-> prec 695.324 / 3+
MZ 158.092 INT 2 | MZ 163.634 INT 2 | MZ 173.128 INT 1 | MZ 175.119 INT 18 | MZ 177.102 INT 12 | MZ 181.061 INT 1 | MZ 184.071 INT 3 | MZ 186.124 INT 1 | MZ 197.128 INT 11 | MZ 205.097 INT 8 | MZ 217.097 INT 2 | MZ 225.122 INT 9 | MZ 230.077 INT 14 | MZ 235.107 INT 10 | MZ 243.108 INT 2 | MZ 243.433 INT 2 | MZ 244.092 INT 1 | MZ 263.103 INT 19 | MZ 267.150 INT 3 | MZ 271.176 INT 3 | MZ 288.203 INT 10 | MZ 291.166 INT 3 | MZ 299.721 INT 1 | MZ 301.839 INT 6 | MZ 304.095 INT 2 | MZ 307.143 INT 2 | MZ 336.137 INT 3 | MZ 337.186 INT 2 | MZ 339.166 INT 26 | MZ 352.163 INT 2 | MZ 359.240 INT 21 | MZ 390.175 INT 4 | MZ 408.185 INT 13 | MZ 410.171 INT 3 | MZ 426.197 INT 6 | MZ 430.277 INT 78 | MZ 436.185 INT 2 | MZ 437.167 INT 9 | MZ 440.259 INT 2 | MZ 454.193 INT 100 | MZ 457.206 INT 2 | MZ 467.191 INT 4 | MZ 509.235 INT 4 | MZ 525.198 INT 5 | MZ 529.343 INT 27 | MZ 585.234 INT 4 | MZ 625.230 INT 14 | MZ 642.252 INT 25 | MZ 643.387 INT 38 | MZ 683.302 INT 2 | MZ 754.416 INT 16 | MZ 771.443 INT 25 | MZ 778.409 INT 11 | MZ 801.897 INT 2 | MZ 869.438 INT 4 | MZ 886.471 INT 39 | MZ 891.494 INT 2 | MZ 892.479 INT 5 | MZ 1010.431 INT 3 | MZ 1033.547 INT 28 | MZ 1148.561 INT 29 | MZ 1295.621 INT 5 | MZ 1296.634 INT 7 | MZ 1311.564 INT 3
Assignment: (pyro)-QLNDMGFFDFDQNVAALR
Assignment confidence: 99%
Molecular formula: C93H134N24O29S
Bonds covered: 16 of 17
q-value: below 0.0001
Organism: Sordaria macrospora
Neutral mass: 2082.950 Da
Order taken from the database: Q1-L2
Fragment ions: 454.193 [b4+] | 430.277 [y4+] | 886.471 [y8+] | 643.387 [y6+] | 1148.561 [y10+] | 1033.547 [y9+] | 529.343 [y5+] | 339.166 [b3+] | 771.443 [y7+] | 642.252 [b6+] | 359.240 [y3+] | 263.103 [int(FD)] | 175.119 [y1+] | 754.416 [y7-NH3+] | 625.230 [b6-NH3+] | 230.077 [int(ND)] | 177.102 [int(GF-CO)] | 197.128 [a2+] | 288.203 [y2+] | 235.107 [int(FD-CO)] | 437.167 [b4-NH3+] | 225.122 [b2+] | 205.097 [int(GF)] | 1296.634 [y11+ 13C] | 426.197 [a4+] | 525.198 [int(FDFD)] | 1295.621 [y11+] | 585.234 [b5+] | 467.191 [int(GFFD)] | 869.438 [y8-NH3+] | 410.171 [int(FFD)] | 336.137 [int(MGF)] | 271.176 [y2-NH3+] | 436.185 [b4-H2O+] | 243.108 [int(QN)] | 457.206 [int(DQNV)] | 158.092 [y1-NH3+] | 352.163 [int(GFF)] | 304.095 [int(DMG)] | 244.092 [int(DQ)]

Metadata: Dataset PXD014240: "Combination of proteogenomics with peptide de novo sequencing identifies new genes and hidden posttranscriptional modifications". The sample derives from Sordaria macrospora. Protease: trypsin.